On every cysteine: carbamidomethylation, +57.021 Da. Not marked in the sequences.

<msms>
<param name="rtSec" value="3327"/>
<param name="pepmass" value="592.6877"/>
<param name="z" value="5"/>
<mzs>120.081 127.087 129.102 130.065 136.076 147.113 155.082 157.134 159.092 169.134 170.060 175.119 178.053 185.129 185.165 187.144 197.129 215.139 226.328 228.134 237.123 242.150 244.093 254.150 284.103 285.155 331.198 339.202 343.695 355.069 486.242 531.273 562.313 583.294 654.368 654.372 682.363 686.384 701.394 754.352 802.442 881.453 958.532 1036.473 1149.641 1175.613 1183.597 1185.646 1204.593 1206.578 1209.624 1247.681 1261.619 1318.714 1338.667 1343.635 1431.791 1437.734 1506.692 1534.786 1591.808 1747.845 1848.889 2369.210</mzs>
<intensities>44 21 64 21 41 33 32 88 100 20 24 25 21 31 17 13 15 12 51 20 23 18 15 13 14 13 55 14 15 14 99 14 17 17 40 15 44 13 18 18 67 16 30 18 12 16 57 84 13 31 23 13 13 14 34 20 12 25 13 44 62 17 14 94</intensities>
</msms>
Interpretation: NTRNPVWNETLQYHGITEEDMQRK, good
Formula: C126H195N39O42S; Error: -0.7 ppm; Bonds covered: 11 of 23; Protein: Rabphilin-3A (Rph3a, P47709); Location: 443-466; Species: Rattus norvegicus; Measured neutral mass: 2958.402 Da
Annotated peaks: y1 (147.113), y4 (562.313), y8 (1036.473), y10 (1206.578), y11 (1343.635), y12 (1506.692), y14 (1747.845), y15 (1848.889), b4 (486.242), b5 (583.294), b6 (682.363), y1-H2O (129.102), a6 (654.368), imm. Y (136.076), imm. W (159.092)

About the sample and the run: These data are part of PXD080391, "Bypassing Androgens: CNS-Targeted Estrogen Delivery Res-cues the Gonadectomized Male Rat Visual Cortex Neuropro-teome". Source species: Rattus norvegicus. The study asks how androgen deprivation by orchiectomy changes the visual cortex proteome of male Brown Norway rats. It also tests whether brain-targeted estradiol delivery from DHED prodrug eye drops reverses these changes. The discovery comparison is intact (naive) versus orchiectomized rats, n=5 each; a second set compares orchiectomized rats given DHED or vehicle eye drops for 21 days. Peptides were generated by digestion with trypsin. Mass spectrometer used: Orbitrap Exploris 480.